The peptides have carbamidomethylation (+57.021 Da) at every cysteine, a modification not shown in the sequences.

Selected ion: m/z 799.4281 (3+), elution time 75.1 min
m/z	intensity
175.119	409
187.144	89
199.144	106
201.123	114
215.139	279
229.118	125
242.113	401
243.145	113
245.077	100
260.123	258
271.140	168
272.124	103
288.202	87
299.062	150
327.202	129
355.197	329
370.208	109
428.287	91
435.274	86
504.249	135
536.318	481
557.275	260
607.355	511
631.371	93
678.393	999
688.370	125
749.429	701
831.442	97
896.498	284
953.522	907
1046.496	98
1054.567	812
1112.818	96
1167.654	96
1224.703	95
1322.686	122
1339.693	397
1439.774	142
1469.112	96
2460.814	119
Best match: SATLMALGGGVVGDITGFAAATFLR (almost certain, 99%)
PTMs: none | Elemental formula: C107H174N28O32S | Calculated mass: 2395.2570 Da | Mass error: +2.3 ppm | Protein: 3-dehydroquinate synthase (aroB, A3DDJ2) | Residues: 96-120 | Protein's organism: Acetivibrio thermocellus | Residues whose order the peaks leave open: S1-T3, L4-M5, A6-L7, G8-V12, G13-D14
Marked peaks:
ion	m/z
y1	175.119
y2	288.202
y3	435.274
y4	536.318
y5	607.355
y6	678.393
y7	749.429
y8	896.498
y9	953.522
y10	1054.567
y11	1167.654
y13	1339.693
b3	260.123
b5	504.249
b7	688.370
b3-H2O	242.113
b4-H2O	355.197
b6-H2O	557.275
int(TL-CO)	187.144
int(VV)	199.144
int(DI-CO)	201.123
int(TL)	215.139
int(DI)	229.118
int(GGGV)	271.140
int(VGD)	272.124

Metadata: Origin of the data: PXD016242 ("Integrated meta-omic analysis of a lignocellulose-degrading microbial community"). Conditions of this sample: organism: SEM1b microbial consortium (Ruminiclostridium thermocellum, Coprothermobacter proteolyticus, Methanothermobacter thermautotrophicus and others); material: cells from culture; medium: spruce cellulose medium; time: 13 h. Peptides were generated by digestion with trypsin. Peptides were fragmented with HCD and the spectra were recorded on Q Exactive.